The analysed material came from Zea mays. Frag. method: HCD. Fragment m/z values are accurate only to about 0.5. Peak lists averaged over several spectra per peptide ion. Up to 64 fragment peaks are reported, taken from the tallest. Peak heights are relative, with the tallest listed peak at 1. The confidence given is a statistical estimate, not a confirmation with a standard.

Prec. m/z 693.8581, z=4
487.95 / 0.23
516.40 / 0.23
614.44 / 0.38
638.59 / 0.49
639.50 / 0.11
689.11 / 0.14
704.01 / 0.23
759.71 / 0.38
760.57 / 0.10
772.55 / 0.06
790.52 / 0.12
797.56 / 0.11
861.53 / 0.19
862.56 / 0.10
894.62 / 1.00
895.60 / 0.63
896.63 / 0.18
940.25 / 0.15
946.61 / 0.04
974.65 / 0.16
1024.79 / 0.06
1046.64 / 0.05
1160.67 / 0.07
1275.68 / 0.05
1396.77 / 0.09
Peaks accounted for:
516.40: y4
797.56: y7 +ALP
894.62: y8 +P
790.52: b7
861.53: b8 +A
974.65: b9 +L
487.95: b9(2+)
1160.67: b11 +AD
1275.68: b12 +D
638.59: b12(2+)
759.71: b14(2+) +EL
940.25: b17(2+) +FDV
772.55: b7-H2O
946.61: a9
862.56: b8 13C
895.60: y8 13C
Leading candidate: HRPQEAAALADDELFDVPALPPPFR (confidence 90%)
PTMs: none
Molecular formula: C126H190N34O37
Share of listed intensity explained: 75%
Bond coverage: 9 of 24
Stretches of unproven order: H1-A7, A10-D11, E13-L14, F15-V17, A19-P21, P22-R25